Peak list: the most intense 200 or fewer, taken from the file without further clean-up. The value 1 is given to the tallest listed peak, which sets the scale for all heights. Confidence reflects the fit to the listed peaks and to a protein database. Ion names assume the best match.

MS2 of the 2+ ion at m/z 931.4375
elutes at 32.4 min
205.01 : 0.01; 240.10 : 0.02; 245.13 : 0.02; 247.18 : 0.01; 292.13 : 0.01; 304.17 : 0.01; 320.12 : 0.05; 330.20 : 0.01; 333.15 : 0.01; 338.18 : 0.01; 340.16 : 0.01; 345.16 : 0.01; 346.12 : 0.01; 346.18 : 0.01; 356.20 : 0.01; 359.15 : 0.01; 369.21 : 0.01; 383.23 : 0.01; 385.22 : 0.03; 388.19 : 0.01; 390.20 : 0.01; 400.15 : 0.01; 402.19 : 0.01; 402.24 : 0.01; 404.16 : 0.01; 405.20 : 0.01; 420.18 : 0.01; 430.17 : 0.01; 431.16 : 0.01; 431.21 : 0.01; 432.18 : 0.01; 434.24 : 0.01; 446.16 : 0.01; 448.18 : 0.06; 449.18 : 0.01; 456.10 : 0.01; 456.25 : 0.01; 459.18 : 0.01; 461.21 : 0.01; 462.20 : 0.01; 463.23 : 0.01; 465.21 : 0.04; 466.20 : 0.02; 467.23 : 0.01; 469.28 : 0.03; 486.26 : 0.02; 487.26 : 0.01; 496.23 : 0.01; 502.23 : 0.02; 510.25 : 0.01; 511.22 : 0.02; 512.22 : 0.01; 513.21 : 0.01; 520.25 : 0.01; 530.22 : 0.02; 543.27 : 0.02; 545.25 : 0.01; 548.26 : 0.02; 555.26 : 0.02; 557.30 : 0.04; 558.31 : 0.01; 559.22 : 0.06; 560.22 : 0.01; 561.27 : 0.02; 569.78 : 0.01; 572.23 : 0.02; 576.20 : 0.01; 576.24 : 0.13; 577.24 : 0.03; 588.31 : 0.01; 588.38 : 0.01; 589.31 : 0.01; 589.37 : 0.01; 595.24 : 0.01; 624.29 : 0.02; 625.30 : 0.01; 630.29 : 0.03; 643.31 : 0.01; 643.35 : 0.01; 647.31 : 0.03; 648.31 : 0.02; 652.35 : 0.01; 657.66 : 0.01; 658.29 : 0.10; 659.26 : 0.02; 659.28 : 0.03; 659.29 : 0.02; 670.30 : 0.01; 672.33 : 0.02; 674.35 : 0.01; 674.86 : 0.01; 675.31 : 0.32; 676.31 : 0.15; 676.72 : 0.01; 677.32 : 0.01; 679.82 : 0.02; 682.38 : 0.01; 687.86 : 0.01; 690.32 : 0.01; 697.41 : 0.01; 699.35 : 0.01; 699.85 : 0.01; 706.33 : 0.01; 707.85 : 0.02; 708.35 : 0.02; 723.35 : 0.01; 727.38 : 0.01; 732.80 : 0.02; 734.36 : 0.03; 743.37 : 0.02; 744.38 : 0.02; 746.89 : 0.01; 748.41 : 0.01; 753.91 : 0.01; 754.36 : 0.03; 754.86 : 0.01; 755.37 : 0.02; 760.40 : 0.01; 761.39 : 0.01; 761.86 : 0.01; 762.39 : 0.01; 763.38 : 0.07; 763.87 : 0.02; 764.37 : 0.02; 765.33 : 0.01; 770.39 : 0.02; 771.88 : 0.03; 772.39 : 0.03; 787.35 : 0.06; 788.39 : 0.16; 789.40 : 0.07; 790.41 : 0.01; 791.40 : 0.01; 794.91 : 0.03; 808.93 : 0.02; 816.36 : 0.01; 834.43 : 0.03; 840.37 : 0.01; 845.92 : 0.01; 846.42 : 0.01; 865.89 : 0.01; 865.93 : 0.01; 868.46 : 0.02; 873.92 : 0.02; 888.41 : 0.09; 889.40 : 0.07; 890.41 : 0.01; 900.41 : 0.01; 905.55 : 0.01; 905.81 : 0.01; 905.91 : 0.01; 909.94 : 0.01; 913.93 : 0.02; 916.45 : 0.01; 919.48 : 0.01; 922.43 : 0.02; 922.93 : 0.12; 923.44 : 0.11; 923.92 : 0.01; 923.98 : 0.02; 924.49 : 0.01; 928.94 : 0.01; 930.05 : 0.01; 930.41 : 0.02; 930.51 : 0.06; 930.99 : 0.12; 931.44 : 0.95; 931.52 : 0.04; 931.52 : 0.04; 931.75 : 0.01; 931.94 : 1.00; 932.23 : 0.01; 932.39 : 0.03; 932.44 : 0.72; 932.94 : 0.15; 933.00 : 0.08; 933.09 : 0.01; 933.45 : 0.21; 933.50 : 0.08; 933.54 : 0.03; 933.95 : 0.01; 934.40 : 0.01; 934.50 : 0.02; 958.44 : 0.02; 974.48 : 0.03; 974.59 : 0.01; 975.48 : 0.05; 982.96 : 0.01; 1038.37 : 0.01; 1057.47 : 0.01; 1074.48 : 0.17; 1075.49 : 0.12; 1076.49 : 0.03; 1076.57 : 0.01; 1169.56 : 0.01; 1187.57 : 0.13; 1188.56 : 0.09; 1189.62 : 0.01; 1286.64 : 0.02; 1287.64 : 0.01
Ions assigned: 385.22 is y3 +HTK | 486.26 is y4 +T | 557.30 is y5 +A | 672.33 is y6 +D | 787.35 is y7 +D | 888.41 is y8 +T | 1074.48 is y9 +W | 1187.57 is y10 +I | 1286.64 is y11 +V | 707.85 is y12^2+ +Q | 771.88 is y13^2+ +Q | 873.92 is y15^2+ +GF | 320.12 is b3 +DGF | 448.18 is b4 +Q | 576.24 is b5 +Q | 675.31 is b6 +V | 788.39 is b7 +I | 974.48 is b8 +W | 1057.47 is y9-NH3 | 1169.56 is y10-H2O | 430.17 is b4-H2O | 431.16 is b4-NH3 | 559.22 is b5-NH3 | 658.29 is b6-NH3 | 770.39 is b7-H2O | 292.13 is a3 | 420.18 is a4 | 647.31 is a6 | 760.40 is a7 | 922.43 is parent-H2O^2+ | 922.93 is parent-NH3^2+ | 931.44 is parent^2+ | 333.15 is GFQ internal | 340.16 is THT internal | 558.31 is y5 M+1 | 577.24 is b5 M+1 | 659.29 is b6-NH3 M+1 | 676.31 is b6 M+1 | 677.32 is b6 M+2 | 708.35 is y12^2+ M+1 | 772.39 is y13^2+ M+1 | 889.40 is y8 M+1 | 890.41 is y8 M+2 | 923.44 is parent-NH3^2+ M+1 | 1075.49 is y9 M+1 | 1076.49 is y9 M+2 | 1188.56 is y10 M+1 | 1287.64 is y11 M+1
Sequence: DGFQQVIWTDDATHTK
Reliability: 99%
Other possibilities: -
Chemical formula: C82H120N22O28
Mass error: -2.0 ppm
Explained intensity: 43%
Bonds covered: 12 of 15
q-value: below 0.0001
Order not shown by the fragments: G2-F3, H14-K16

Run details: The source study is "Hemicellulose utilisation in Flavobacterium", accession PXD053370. The origin of the sample is Flavobacterium sp. F52. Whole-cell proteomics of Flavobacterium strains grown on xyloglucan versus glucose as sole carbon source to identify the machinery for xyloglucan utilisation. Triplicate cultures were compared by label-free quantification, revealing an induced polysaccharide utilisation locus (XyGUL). Sample conditions: strain: DSM2064 (UW101); material: whole cells; medium: minimal A medium with xyloglucan. Peptides were generated by digestion with trypsin. MS instrument: Orbitrap Fusion.